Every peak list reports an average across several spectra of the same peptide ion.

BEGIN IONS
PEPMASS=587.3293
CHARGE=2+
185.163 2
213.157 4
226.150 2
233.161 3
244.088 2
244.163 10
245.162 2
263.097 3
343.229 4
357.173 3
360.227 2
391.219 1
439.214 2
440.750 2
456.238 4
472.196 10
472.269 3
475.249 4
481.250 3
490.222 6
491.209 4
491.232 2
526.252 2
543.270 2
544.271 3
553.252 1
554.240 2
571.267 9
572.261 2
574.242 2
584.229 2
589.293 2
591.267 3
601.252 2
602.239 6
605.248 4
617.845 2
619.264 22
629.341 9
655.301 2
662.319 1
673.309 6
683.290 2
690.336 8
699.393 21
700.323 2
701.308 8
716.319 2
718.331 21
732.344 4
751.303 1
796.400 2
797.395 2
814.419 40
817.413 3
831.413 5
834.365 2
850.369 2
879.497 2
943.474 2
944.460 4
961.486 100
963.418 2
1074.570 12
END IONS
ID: VIFDLNEVPK
Conf.: 0.98
Mods: none; Formula: C55H88N12O16; Monoisotopic mass: 1172.6441 Da; Matched intensity: 62%
What each peak is: a2+ 185.163, b2+ 213.157, y2-H2O+ 226.150, NE internal 244.088, y2+ 244.163, y2+ isotope 245.162, FD internal 263.097, y3+ 343.229, LNE internal 357.173, b3+ 360.227, LNEV internal 456.238, DLNE internal 472.196, y4+ 472.269, b4+ 475.249, y8++ 481.250, FDLN internal 490.222, FDLN internal isotope 491.232, y6+ 699.393, y7-NH3+ 797.395, y7+ 814.419, b7+ 831.413, y8-H2O+ 943.474, y8-NH3+ 944.460, y8+ 961.486, y9+ 1074.570

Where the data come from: The origin of the sample is Zea mays. The fragments were produced by CID.